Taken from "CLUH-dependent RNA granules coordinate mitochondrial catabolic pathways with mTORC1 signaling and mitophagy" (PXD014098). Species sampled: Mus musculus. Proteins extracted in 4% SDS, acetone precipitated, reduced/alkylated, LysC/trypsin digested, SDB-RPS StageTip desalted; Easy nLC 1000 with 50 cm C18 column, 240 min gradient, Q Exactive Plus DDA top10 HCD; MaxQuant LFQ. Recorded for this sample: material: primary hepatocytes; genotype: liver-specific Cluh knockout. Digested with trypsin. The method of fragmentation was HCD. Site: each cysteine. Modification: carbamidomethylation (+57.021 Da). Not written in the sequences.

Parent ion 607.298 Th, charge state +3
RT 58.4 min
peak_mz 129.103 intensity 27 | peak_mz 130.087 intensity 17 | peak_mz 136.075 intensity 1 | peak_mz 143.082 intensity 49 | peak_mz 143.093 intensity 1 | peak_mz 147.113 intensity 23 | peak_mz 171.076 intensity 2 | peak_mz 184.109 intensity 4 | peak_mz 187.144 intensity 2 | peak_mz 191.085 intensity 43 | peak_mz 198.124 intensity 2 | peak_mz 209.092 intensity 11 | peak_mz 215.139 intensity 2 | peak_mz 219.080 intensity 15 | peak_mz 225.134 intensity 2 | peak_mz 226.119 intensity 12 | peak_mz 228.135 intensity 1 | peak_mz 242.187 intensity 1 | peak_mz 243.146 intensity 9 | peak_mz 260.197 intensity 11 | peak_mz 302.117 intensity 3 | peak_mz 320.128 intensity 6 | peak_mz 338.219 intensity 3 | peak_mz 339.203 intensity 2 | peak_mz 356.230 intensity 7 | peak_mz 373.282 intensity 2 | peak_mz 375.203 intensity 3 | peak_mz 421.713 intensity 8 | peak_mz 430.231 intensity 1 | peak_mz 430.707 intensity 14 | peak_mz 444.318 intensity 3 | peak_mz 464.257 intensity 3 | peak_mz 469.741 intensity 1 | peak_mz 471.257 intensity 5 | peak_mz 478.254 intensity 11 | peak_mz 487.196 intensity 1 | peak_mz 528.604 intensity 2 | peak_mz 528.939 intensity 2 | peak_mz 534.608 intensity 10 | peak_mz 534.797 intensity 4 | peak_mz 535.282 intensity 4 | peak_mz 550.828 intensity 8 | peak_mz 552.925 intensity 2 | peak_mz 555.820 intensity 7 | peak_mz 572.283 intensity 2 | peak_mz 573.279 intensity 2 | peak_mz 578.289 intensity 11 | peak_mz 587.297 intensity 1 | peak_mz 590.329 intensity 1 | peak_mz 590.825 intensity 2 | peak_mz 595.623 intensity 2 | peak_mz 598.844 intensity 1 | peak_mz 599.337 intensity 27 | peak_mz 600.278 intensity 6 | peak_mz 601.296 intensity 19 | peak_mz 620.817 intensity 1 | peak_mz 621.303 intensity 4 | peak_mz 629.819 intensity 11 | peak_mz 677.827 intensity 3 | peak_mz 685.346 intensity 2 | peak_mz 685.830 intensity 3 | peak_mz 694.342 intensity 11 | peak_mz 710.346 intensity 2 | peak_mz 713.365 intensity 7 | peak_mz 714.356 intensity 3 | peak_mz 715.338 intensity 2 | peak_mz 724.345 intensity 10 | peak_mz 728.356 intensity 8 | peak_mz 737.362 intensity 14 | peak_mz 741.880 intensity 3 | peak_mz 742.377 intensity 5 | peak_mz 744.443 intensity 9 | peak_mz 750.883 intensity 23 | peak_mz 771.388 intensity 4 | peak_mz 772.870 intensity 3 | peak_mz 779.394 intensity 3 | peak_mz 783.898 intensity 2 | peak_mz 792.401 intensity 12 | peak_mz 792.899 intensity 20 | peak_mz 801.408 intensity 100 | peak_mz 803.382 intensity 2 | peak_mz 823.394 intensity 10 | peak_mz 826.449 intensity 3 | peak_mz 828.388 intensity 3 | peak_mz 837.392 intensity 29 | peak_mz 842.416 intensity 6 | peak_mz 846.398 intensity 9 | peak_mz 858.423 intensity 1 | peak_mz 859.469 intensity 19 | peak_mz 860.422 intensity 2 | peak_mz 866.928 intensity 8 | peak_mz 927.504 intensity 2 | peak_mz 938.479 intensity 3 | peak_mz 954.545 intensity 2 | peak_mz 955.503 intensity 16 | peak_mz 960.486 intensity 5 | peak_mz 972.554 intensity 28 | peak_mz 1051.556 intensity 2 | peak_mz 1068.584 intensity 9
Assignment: SMTLEIREGRGCGPEK
Estimated confidence: 0.99
Could also be: nothing close
Modified residues: only the fixed ones
Calculated mass: 1818.8717 Da
Residues the ladder does not order: R7-E8, R10-C12
Explained peaks: [(129.103, "y1-H2O"), (130.087, "y1-NH3"), (147.113, "y1"), (187.144, "int. TL-CO"), (191.085, "a2"), (215.139, "int. TL"), (219.080, "b2"), (302.117, "b3-H2O"), (320.128, "b3"), (430.231, "y4"), (430.707, "y8++"), (534.608, "y14+++"), (573.279, "y10++"), (578.289, "y15+++"), (601.296, "precursor-H2O+++"), (620.817, "y11-H2O++"), (621.303, "y11-NH3++"), (629.819, "y11++"), (685.830, "y12-NH3++"), (694.342, "y12++"), (715.338, "b13-H2O++"), (724.345, "b13++"), (741.880, "y13-H2O++"), (742.377, "y13-NH3++"), (750.883, "y13++"), (772.870, "b14++"), (792.401, "y14-H2O++"), (792.899, "y14-NH3++"), (801.408, "y14++"), (803.382, "y7"), (828.388, "b15-H2O++"), (837.392, "b15++"), (858.423, "y15-NH3++"), (866.928, "y15++"), (960.486, "b8")]